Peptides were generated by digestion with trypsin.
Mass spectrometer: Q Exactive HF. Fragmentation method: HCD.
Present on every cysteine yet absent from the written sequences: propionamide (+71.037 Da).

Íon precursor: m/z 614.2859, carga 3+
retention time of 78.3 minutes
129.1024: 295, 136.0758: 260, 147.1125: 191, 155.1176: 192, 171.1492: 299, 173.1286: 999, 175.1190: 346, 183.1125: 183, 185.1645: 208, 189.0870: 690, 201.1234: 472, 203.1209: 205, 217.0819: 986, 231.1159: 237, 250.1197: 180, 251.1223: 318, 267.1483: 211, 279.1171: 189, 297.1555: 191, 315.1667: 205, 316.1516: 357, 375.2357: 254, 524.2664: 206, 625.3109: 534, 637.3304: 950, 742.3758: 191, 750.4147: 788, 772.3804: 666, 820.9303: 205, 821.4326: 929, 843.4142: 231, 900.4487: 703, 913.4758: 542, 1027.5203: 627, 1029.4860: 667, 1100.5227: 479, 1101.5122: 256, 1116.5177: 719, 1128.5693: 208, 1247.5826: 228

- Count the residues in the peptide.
  Number of residues: 16.

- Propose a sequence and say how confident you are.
  SEVMFFADATSHLEEK (confidence 99%)

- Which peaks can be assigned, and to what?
  129.10: y1-H2O
147.11: y1
189.09: a2
217.08: b2
316.15: b3
637.33: y5-H2O
742.38: y6
843.41: y7
1029.49: y9
1100.52: y10
1247.58: y11

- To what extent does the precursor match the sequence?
  The deviation from the calculated m/z of 614.2856 is +0.5 ppm.